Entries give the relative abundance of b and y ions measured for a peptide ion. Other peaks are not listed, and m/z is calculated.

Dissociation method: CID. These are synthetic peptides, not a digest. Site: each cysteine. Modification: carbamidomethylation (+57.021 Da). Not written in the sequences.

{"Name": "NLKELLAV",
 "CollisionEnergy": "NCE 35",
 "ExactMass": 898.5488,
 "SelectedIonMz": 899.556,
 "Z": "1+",
 "mz": [302.207,485.272,544.334,598.356,672.429,711.440,782.477],
 "height": [1,5,1,50,1,77,100],
 "annotation": ["y3","b4","y5","b5","y6","b6","b7"]}

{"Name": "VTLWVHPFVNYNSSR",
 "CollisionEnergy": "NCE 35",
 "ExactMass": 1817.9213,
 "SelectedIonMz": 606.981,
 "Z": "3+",
 "mz": [175.095,175.119,201.123,232.117,262.151,313.648,314.207,349.183,368.711,370.670,417.237,420.204,463.226,493.738,500.287,540.305,542.265,610.794,626.289,660.328,678.859,735.880,736.414,740.332,753.368,779.396,809.910,822.912,833.467,839.401,860.434,980.535,986.469,1079.604,1083.522,1193.647,1220.581,1319.649,1356.710],
 "height": [1,1,4,1,1,1,1,1,1,1,1,1,3,1,4,4,8,1,2,9,2,2,3,3,40,2,100,1,1,2,18,1,1,1,3,1,1,1,1],
 "annotation": ["y3^2","y1","b2","y4^2","y2","y5^2","b3","y3","b6^2","y6^2","b7^2","y7^2","y4","y8^2","b4","b9^2","y9^2","y10^2","y5","y11^2","b11^2","b12^2","b6","y6","y12^2","b13^2","y13^2","b14^2","b7","y7","y14^2","b8","y8","b9","y9","b10","y10","y11","b11"]}

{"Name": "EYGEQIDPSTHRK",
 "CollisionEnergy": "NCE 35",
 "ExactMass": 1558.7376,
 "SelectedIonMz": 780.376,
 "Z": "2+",
 "mz": [293.113,303.214,350.135,363.206,420.720,440.273,477.262,479.177,541.291,541.320,605.812,607.236,628.353,629.273,634.323,707.323,715.855,720.320,725.405,835.347,840.432,932.400,953.516,1019.432,1081.575,1120.479,1210.617,1257.538,1267.639,1413.639,1430.702],
 "height": [1,3,1,1,1,2,1,1,3,3,1,3,1,1,5,13,5,4,100,27,9,1,4,1,3,1,1,1,1,1,1],
 "annotation": ["b2","y2","b3","y6^2","y7^2","y3","y8^2","b4","y9^2","y4","y10^2","b5","y5","b11^2","y11^2","b12^2","y12^2","b6","y6","b7","y7","b8","y8","b9","y9","b10","y10","b11","y11","b12","y12"]}

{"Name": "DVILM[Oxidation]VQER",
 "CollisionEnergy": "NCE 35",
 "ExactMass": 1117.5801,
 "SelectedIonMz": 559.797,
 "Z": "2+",
 "mz": [175.119,215.103,304.162,328.187,339.666,396.208,432.220,441.271,452.750,502.284,531.289,588.306,678.324,687.375,791.408,815.433,904.492,944.476],
 "height": [3,21,15,35,1,9,23,16,100,2,27,15,45,17,67,9,22,7],
 "annotation": ["y1","b2","y2","b3","y5^2","y6^2","y3","b4","y7^2","y8^2","y4","b5","y5","b6","y6","b7","y7","b8"]}

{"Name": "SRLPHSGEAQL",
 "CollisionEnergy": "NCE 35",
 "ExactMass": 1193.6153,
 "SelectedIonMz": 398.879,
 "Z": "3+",
 "mz": [132.102,179.116,244.140,260.160,296.172,331.198,339.688,357.224,371.180,419.706,432.720,454.277,460.240,468.238,476.248,532.268,554.299,591.336,604.294,678.368,735.390,838.405,864.432,935.469],
 "height": [6,1,1,1,1,1,1,1,1,1,3,1,1,21,1,100,1,1,1,1,1,1,1,1],
 "annotation": ["y1","b3^2","b2","y2","b5^2","y3","b6^2","b3","y7^2","y8^2","b8^2","b4","y4","b9^2","y9^2","b10^2","y10^2","b5","y6","b6","b7","y8","b8","b9"]}

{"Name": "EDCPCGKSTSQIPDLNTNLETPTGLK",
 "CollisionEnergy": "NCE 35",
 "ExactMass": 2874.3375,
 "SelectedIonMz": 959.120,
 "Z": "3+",
 "mz": [317.218,373.208,405.107,418.266,424.157,467.673,502.160,515.319,518.197,537.295,594.317,616.366,625.742,650.859,662.191,682.284,708.372,719.212,745.409,756.899,788.324,813.441,844.866,847.307,858.493,877.470,901.888,920.986,934.339,952.412,971.510,972.536,1009.433,1035.387,1065.975,1073.584,1107.584,1122.419,1130.496,1187.600,1187.627,1229.547,1250.478,1300.711,1308.581,1363.562,1373.655,1415.738,1460.615,1512.790,1575.641,1625.875,1688.725,1753.933,1802.768,1840.965],
 "height": [1,1,3,1,2,1,2,14,2,1,2,14,5,2,2,20,3,3,12,100,5,27,9,11,11,7,5,7,11,2,1,8,3,3,5,11,5,6,9,15,15,4,9,7,2,31,1,3,1,40,2,1,1,1,1,1],
 "annotation": ["y3","y7^2","b3","y4","b7^2","b8^2","b4","y5","b9^2","y10^2","y11^2","y6","b11^2","y12^2","b5","b12^2","y13^2","b6","y7","y14^2","b14^2","y15^2","b15^2","b7","y8","y16^2","b16^2","y17^2","b8","b17^2","y18^2","y9","b18^2","b9","b19^2","y10","y21^2","b10","b20^2","y22^2","y11","b22^2","b11","y12","b24^2","b12","y25^2","y13","b13","y14","b14","y15","b15","y16","b16","y17"]}

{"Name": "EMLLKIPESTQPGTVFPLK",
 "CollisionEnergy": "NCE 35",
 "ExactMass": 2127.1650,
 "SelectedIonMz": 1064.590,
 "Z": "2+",
 "mz": [357.250,374.174,487.258,504.318,521.286,544.311,571.810,603.386,615.353,635.839,652.348,684.366,700.875,704.434,728.438,757.417,761.456,763.400,812.934,821.464,825.490,858.508,878.006,934.548,934.995,954.533,986.567,991.537,1000.068,1041.565,1087.615,1142.613,1174.647,1270.671,1303.689,1367.724,1400.742,1424.745,1513.826,1525.793,1624.861,1641.921,1755.005,1771.930,1868.089,1868.983,1982.067,1999.130],
 "height": [1,2,3,3,1,1,1,1,3,1,1,1,2,1,26,1,1,1,1,3,1,11,2,2,2,2,1,1,2,3,2,1,4,5,1,1,100,1,21,1,3,3,1,4,1,1,1,1],
 "annotation": ["y3","b3","b4","y4","b9^2","y10^2","b10^2","y5","b5","b11^2","y12^2","b12^2","y13^2","y6","b6","y14^2","y7","b14^2","b15^2","y15^2","b7","y8","y16^2","y17^2","b17^2","b8","y9","b18^2","y18^2","b9","y10","b10","y11","b11","y12","b12","y13","b13","y14","b14","b15","y15","y16","b16","y17","b17","b18","y18"]}

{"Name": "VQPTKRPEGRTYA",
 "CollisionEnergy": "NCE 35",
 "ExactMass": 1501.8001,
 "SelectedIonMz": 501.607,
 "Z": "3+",
 "mz": [228.134,253.118,255.637,284.148,325.187,354.166,355.719,397.196,404.245,426.235,468.767,475.246,510.267,539.294,554.330,567.289,575.328,589.817,625.852,696.331,702.373,710.431,793.384,807.484,936.526,949.485],
 "height": [78,1,1,1,1,1,1,1,4,100,6,9,2,4,1,3,1,8,1,1,5,1,3,1,1,1],
 "annotation": ["b2","y2","y4^2","y5^2","b3","y3","b6^2","y7^2","b7^2","b4","b8^2","y8^2","y4","y9^2","b5","y5","b10^2","y10^2","b11^2","y6","y12^2","b6","y7","b7","b8","y8"]}

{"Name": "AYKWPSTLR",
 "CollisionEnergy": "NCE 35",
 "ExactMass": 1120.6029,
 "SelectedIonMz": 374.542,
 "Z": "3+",
 "mz": [175.119,195.129,235.108,275.145,287.171,288.203,323.671,367.187,380.211,389.251,417.711,444.259,474.253,476.283,525.790,549.282,573.336,646.335,733.367,759.415,834.414],
 "height": [2,1,22,4,9,4,7,13,1,16,1,100,1,9,43,4,6,1,1,4,1],
 "annotation": ["y1","y3^2","b2","b4^2","y5^2","y2","b5^2","b6^2","y6^2","y3","b7^2","y7^2","b8^2","y4","y8^2","b4","y5","b5","b6","y6","b7"]}

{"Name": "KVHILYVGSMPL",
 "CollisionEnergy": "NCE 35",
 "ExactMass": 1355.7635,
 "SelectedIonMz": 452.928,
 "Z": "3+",
 "mz": [132.102,183.118,228.171,229.155,296.202,360.195,365.230,377.734,427.268,478.314,499.295,504.249,564.815,565.307,591.398,603.317,613.342,754.461,766.380,1128.623],
 "height": [7,1,2,12,1,3,3,24,3,1,1,15,19,19,1,30,100,6,1,1],
 "annotation": ["y1","b3^2","b2","y2","b5^2","y3","b3","b6^2","b7^2","b4","b9^2","y5","b10^2","y10^2","b5","y6","b11^2","b6","y7","b10"]}

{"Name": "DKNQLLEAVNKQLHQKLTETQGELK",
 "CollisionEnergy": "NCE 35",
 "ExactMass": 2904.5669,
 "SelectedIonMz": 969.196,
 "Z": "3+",
 "mz": [287.663,300.161,338.187,358.172,389.239,421.224,446.261,453.232,486.231,506.277,563.299,574.320,599.315,627.346,675.367,691.375,706.381,712.399,762.923,804.410,816.447,826.952,841.441,880.476,890.999,905.457,912.479,944.524,948.021,997.555,1001.066,1011.547,1018.542,1033.074,1051.589,1097.595,1116.111,1125.590,1146.636,1154.137,1166.635,1210.679,1230.664,1253.685,1274.695,1274.708,1323.696,1331.730,1380.238,1381.743,1395.777,1411.754,1494.828,1524.838,1631.886,1652.897,1759.945,1780.992,1895.035,1994.103],
 "height": [1,1,2,4,2,2,5,2,3,1,3,4,6,1,19,2,9,9,6,11,16,8,11,15,16,36,11,23,25,25,11,9,30,57,8,67,19,6,34,100,7,53,10,5,33,33,50,28,21,9,1,12,7,4,2,2,1,1,1,1],
 "annotation": ["y5^2","b5^2","y6^2","b3","y3","b7^2","y4","y8^2","b4","b9^2","b10^2","y5","b5","b11^2","y6","b12^2","y12^2","b6","y13^2","y7","b14^2","y14^2","b7","b15^2","y15^2","y8","b8","b16^2","y16^2","y17^2","b17^2","b9","y9","y18^2","b18^2","y19^2","b19^2","b10","y10","y20^2","b20^2","y21^2","b21^2","b11","y11","y22^2","b23^2","y23^2","b24^2","b12","y24^2","y12","b13","y13","b14","y14","b15","y15","y16","y17"]}

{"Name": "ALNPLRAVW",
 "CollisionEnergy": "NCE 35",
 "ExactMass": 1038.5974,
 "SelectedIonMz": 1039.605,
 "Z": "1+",
 "mz": [299.171,304.166,375.203,396.224,509.308,531.304,644.388,665.409,736.446,741.441,835.515,855.484,968.568],
 "height": [2,1,1,7,9,9,1,94,50,66,100,12,3],
 "annotation": ["b3","y2","y3","b4","b5","y4","y5","b6","b7","y6","b8","y7","y8"]}

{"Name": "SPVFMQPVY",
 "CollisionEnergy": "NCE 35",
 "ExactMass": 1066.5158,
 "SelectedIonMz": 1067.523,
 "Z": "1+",
 "mz": [378.202,431.229,506.261,562.269,637.301,690.328,784.370,787.381,883.438,886.449,980.491],
 "height": [7,11,10,19,3,100,5,5,1,40,1],
 "annotation": ["y3","b4","y4","b5","y5","b6","y6","b7","y7","b8","y8"]}

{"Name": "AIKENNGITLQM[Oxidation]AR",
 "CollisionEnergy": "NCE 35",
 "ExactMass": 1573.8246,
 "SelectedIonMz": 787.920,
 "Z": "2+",
 "mz": [246.156,313.223,364.190,393.191,442.266,453.247,471.256,510.269,521.250,556.309,567.290,634.334,665.345,670.352,695.859,727.373,735.382,752.401,840.457,848.466,905.487,941.505,1019.530,1054.589,1133.573,1182.648,1262.616,1329.683,1390.711,1400.720],
 "height": [3,2,1,8,17,1,1,2,21,6,1,18,3,13,100,4,75,13,15,10,38,6,19,11,37,7,41,2,3,6],
 "annotation": ["y2","b3","b7^2","y3","b4","y8^2","b9^2","y9^2","y4","b5","y10^2","y5","b12^2","b6","y12^2","b7","y6","y13^2","b8","y7","y8","b9","y9","b10","y10","b11","y11","b12","y12","b13"]}